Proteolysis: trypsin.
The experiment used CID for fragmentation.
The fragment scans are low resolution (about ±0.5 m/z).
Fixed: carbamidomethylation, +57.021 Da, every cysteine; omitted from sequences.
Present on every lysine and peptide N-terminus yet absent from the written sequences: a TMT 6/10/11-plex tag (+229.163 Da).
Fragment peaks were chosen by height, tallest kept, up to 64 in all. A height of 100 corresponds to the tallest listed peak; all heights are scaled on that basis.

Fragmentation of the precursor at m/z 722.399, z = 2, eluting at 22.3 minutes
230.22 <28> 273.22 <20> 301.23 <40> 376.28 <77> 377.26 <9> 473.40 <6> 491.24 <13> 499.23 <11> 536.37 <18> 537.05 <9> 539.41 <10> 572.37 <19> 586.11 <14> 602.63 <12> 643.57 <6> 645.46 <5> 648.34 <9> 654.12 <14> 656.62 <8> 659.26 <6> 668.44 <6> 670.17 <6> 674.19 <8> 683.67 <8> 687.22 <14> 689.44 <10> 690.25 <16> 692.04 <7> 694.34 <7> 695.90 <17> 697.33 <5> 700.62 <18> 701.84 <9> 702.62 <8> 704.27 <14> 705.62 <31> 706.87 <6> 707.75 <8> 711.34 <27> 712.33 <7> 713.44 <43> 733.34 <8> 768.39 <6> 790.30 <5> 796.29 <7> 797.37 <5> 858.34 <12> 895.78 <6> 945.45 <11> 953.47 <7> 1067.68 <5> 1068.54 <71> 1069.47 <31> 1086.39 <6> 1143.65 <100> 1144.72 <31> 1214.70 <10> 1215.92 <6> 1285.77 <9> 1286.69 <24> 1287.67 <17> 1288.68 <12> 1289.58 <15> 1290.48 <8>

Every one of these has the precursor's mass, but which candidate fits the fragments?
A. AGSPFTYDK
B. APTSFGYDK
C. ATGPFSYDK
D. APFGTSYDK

Candidate B: APTSFGYDK.

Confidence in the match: 0.99
Ions assigned:
| m/z | ion |
|---|---|
| 1143.65 | y8 |
| 376.28 | y1 |
| 1068.54 | b8 |
| 713.44 | precursor-H2O²⁺ |
| 301.23 | b1 |
| 1144.72 | y8 13C |
| 1069.47 | b8 13C |
| 711.34 | y4 |
| 273.22 | a1 |
| 572.37 | y8²⁺ |
| 491.24 | y2 |
| 858.34 | y5 |
| 499.23 | b3 |
| 945.45 | y6 |
| 377.26 | y1 13C |
| 733.34 | b5 |
| 712.33 | y4 13C |
| 694.34 | y4-NH3 |
| 953.47 | b7 |
| 790.30 | b6 |